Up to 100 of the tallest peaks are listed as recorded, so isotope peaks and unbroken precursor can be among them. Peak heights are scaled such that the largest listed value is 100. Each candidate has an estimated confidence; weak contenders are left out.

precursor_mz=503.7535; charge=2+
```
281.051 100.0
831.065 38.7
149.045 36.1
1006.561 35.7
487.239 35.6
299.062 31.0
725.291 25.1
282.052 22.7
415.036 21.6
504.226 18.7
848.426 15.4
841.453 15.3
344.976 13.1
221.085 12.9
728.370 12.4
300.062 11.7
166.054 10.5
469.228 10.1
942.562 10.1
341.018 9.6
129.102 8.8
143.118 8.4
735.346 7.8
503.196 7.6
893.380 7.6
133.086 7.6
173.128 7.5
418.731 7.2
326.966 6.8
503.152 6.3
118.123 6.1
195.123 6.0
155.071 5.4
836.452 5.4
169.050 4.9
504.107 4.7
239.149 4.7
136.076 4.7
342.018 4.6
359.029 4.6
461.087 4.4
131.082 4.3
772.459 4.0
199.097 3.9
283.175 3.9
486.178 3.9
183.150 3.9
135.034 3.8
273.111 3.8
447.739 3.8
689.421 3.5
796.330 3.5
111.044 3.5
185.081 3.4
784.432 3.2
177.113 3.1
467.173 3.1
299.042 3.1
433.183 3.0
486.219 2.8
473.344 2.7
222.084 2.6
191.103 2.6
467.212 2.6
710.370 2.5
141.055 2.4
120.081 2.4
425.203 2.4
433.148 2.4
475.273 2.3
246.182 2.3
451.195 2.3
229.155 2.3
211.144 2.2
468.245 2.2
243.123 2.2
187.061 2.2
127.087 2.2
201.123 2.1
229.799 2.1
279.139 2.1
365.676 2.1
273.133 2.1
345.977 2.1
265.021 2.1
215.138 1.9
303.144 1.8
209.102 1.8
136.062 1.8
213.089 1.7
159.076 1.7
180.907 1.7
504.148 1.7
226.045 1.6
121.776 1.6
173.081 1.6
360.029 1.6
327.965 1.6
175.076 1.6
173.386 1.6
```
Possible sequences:
  SALNRADLM(+15.99)	probable
PTMs: oxidation on M9 | Monoisotopic mass: 1005.4913 Da | Precursor mass error: +1.1 ppm | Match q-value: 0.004 | Organism: Homo sapiens | Residues whose order the peaks leave open: S1-A2, N4-D7
Assignments: 166.05 is y1 | 279.14 is y2 | 735.35 is y6 | 848.43 is y7 | 159.08 is b2 | 728.37 is b7 | 841.45 is b8 | 215.14 is y2-CH4SO | 784.43 is y7-CH4SO | 131.08 is a2

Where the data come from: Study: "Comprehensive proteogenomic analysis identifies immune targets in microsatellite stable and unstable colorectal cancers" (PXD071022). Sample: Homo sapiens. Conditions of this sample: material: primary tumor tissue (rectum); clinical group: rectum adenocarcinoma; extract: HLA class I peptides (W6/32 immunoprecipitation). Note that the peptides were measured with no protease digestion. Instrument used: Orbitrap Ascend.